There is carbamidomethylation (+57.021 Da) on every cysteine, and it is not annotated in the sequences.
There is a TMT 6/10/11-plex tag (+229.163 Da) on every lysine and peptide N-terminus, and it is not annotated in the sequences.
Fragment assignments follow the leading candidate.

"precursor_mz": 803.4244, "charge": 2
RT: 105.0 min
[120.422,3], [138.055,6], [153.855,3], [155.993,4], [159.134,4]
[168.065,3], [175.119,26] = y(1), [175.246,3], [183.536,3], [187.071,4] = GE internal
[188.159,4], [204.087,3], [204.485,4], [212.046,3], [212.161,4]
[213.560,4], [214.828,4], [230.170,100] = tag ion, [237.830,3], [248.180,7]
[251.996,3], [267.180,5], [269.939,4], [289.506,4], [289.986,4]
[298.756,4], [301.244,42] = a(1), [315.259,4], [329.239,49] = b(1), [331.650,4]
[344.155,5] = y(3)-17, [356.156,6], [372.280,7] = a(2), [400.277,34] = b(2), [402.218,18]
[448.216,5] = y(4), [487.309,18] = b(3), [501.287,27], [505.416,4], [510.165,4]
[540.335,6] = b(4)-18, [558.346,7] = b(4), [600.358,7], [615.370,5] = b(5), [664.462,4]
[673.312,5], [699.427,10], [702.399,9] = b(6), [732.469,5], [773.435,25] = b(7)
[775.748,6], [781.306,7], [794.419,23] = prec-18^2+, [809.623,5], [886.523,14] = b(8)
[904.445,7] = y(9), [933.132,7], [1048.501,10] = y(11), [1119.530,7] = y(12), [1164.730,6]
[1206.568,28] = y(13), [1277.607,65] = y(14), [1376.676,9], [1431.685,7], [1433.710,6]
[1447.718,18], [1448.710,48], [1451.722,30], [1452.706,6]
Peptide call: VASAGSAISNASGER
Probability correct: 0.99
Also possible: none found
PTMs: only the fixed ones
Molecular formula: C62[13C]4H113N20[15N]O25
Matched intensity: 59%
Backbone bonds with an ion: 10 of 14
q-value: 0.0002
Protein's organism: Homo sapiens

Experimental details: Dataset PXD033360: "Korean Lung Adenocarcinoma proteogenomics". The sample derives from Homo sapiens. The sample: material: lung tissue; clinical group: never-smoker lung adenocarcinoma without EGFR or ALK alteration; extract: tryptic peptides, high-pH reversed-phase fraction, global proteome; fraction: 10. Protease used: trypsin. The instrument in this experiment was Q Exactive; ions were fragmented by HCD.